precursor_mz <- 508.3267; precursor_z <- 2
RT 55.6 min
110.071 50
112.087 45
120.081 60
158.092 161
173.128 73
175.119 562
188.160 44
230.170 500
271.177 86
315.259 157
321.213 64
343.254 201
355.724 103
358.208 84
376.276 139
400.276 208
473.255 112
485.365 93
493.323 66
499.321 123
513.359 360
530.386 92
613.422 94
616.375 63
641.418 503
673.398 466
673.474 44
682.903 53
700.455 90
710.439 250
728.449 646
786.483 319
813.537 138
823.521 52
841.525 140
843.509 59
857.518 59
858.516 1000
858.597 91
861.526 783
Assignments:
728.449 → b5
175.119 → y1
641.418 → b4
230.170 → cleaved tag
673.398 → y6
513.359 → b3
710.439 → b5-H2O
400.276 → b2
343.254 → b1
158.092 → y1-NH3
315.259 → a1
499.321 → parent-H2O^2
613.422 → a4
485.365 → a3
700.455 → a5
271.177 → y2-NH3
358.208 → y3-NH3
616.375 → y5
823.521 → b6-H2O
112.087 → imm R-NH3
Call: [+229.1629]-LGLQSLR
Confidence: almost certain
Competing matches: n/a
Error: -0.0 ppm
Cleavages seen: 6 of 6
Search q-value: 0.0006
Neutral mass: 1014.639 Da
Order not fixed by the main ion series: none

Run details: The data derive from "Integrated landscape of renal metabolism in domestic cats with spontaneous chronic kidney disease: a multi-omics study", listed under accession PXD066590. The sample analysed here came from Felis catus. Sample conditions: material: kidney medulla. Proteolysis: trypsin. Acquired on Orbitrap Fusion Lumos.